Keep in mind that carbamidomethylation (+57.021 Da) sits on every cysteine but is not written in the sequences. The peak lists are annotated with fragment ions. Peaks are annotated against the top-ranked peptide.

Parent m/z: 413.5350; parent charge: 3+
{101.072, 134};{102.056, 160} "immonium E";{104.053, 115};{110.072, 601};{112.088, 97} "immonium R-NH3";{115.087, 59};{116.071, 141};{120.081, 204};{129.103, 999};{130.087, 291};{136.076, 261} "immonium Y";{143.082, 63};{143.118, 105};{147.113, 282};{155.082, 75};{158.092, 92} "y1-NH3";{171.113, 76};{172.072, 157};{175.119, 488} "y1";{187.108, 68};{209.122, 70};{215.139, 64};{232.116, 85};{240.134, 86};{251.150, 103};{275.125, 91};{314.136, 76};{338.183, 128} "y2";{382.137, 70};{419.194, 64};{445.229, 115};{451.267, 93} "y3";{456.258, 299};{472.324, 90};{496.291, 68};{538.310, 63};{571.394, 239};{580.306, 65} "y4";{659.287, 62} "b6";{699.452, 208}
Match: LRDCGGELYR, 90%
Modified residues: only the fixed ones | Mass error: -3.4 ppm | Cleavages seen: 4 of 9

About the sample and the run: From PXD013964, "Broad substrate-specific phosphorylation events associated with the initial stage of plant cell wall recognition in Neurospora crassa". Derived from Neurospora crassa. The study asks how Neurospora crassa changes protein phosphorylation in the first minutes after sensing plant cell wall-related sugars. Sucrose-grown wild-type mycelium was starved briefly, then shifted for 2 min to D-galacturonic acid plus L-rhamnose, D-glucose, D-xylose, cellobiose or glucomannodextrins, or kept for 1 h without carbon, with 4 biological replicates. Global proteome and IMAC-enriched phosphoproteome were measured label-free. Conditions of this sample: strain: FGSC 2489; genotype: wild type; medium: Vogel's salts, pre-grown on 2% sucrose; treatment: D-galacturonic acid + L-rhamnose; dose: 1 mM each; time: 2 minute. enzyme=trypsin. Data acquired on Q Exactive.